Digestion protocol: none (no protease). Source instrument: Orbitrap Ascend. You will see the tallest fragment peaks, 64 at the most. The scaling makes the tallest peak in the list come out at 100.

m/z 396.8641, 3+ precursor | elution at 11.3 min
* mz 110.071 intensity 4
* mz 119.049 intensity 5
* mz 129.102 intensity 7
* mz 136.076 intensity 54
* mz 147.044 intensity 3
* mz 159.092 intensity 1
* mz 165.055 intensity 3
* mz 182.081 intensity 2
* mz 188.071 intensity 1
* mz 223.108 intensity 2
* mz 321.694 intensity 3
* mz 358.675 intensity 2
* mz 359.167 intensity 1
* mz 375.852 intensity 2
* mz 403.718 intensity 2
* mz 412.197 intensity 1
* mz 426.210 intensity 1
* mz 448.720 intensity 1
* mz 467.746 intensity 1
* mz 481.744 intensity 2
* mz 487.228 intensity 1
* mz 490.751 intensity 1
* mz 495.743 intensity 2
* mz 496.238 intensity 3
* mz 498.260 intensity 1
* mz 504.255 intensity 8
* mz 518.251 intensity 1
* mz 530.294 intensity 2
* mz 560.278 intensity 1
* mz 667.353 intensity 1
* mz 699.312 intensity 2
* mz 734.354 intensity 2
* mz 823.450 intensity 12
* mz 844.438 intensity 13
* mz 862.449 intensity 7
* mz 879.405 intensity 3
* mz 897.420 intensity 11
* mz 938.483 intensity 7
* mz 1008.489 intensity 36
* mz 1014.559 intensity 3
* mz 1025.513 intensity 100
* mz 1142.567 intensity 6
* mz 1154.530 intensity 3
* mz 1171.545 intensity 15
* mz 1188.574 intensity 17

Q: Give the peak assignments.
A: [(136.076, "immonium Y"), (182.081, "y1+"), (223.108, "a2+"), (359.167, "SDR internal"), (403.718, "y6-NH3++"), (495.743, "b8-NH3++"), (504.255, "b8++"), (667.353, "y5+"), (823.450, "y6+"), (879.405, "b7+"), (938.483, "y7+"), (1008.489, "y8-NH3+"), (1025.513, "y8+"), (1188.574, "p+")]

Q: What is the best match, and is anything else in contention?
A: YSDRSRNKY, 0.99